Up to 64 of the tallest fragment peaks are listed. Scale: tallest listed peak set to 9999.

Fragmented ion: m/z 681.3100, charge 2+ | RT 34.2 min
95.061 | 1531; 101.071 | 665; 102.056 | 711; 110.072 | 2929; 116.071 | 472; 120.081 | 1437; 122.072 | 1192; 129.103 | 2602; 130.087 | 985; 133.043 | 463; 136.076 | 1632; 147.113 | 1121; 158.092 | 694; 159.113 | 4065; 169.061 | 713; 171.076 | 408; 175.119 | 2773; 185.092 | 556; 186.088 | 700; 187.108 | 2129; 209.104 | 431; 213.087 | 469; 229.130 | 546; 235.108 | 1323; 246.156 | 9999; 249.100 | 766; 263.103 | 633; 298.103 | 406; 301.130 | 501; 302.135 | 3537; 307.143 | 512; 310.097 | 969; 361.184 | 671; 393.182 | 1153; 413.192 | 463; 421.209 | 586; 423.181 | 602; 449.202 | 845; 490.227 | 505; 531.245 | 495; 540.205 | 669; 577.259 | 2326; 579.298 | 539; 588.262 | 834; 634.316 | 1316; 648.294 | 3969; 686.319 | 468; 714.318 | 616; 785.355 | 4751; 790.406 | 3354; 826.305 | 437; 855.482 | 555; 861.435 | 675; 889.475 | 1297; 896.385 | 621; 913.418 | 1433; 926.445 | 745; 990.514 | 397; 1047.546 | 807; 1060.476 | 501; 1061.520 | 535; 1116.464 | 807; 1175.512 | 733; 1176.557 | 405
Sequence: SVDFQHASEDAR - 0.99
Molecular formula: C56H84N18O22
Calculated monoisotopic mass: 1360.6008 Da
Error: +3.4 ppm
Cleavages seen: 10 of 11
Peak identities:
175.119  y1
246.156  y2
361.184  y3
490.227  y4
648.294  y6
913.418  y8
1060.476  y9
1175.512  y10
588.262  y10(2+)
187.108  b2
302.135  b3
449.202  b4
577.259  b5
714.318  b6
785.355  b7
393.182  b7(2+)
1116.464  b10
158.092  y1-NH3
229.130  y2-NH3
896.385  y8-NH3
159.113  a2
421.209  a4
209.104  internal-HA
235.108  internal-DF-CO
263.103  internal-DF
413.192  internal-FQH
101.071  imm(Q)
102.056  imm(E)
110.072  imm(H)
120.081  imm(F)
Looks chimeric with: ANEGTVGVSAATER [z=2] - b2 186.088, y6 634.316, y8 790.406, y9 889.475, y11 1047.546

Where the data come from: The sample analysed here came from Homo sapiens. The sample: material: colon mucosa biopsy (sigmoid); clinical group: ulcerative colitis (non-inflamed tissue); method: nanoLC C18, Q Exactive Plus, positive DDA, label-free. The experiment used HCD for fragmentation.